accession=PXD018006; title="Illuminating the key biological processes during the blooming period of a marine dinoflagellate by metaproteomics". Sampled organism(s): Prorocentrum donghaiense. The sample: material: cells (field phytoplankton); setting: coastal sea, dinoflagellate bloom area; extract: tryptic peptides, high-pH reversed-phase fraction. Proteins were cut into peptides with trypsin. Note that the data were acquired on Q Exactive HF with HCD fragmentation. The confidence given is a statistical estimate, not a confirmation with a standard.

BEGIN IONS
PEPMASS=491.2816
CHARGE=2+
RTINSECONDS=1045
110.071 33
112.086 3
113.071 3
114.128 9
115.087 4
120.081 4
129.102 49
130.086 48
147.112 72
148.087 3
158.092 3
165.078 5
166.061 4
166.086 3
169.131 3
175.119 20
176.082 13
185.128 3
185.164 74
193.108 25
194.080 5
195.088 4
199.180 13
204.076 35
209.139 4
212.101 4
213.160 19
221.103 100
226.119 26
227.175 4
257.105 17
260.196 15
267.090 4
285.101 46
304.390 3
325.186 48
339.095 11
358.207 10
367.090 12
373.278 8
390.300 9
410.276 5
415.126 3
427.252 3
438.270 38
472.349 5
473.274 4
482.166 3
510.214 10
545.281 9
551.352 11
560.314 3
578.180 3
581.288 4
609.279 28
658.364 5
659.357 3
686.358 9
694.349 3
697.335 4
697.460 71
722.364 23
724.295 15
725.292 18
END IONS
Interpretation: M[+15.9949]HPQVIIK
Conf.: 0.99
Mods: oxidation on M1; Bonds covered: 5 of 7; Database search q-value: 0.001; Observed mass: 980.549 Da
Matched peaks: immonium H = 110.071 | y1-H2O = 129.102 | y1-NH3 = 130.086 | y1 = 147.112 | b2-CH4SO = 221.103 | a2 = 257.105 | y2 = 260.196 | b2-H2O = 267.090 | b2 = 285.101 | internal PQV = 325.186 | y3 = 373.278 | internal PQVI = 438.270 | y4 = 472.349 | b4 = 510.214 | b5-CH4SO = 545.281 | internal PQVII = 551.352 | a5 = 581.288 | b5 = 609.279 | b6-CH4SO = 658.364 | y6 = 697.460 | b6 = 722.364